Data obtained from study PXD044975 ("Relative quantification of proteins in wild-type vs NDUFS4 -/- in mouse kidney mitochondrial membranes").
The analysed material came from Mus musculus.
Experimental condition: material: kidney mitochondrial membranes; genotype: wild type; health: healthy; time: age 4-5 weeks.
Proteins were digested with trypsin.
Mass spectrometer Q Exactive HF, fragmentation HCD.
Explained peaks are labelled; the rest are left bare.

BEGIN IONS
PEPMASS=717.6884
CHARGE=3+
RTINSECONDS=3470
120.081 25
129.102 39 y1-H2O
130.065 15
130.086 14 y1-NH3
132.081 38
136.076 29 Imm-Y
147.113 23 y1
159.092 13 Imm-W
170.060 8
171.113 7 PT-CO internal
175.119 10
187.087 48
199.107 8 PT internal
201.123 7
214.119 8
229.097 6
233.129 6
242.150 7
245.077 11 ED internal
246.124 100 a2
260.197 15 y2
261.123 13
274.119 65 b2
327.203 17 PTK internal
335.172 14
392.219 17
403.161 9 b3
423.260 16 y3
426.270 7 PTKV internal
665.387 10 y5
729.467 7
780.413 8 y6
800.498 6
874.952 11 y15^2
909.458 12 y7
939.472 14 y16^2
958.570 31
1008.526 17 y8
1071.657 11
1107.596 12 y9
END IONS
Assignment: SWEAEDPTKVVEDIEYLK (prob. 99%)
Modified residues: none
Theoretical neutral mass: 2150.0419 Da
Precursor mass error: +0.7 ppm
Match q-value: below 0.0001
Protein's organism: Mus musculus
Measured neutral mass: 2150.043 Da
Termini: one end was not made by the enzyme
Order taken from the database: S1-W2, A4-K9, I14-E15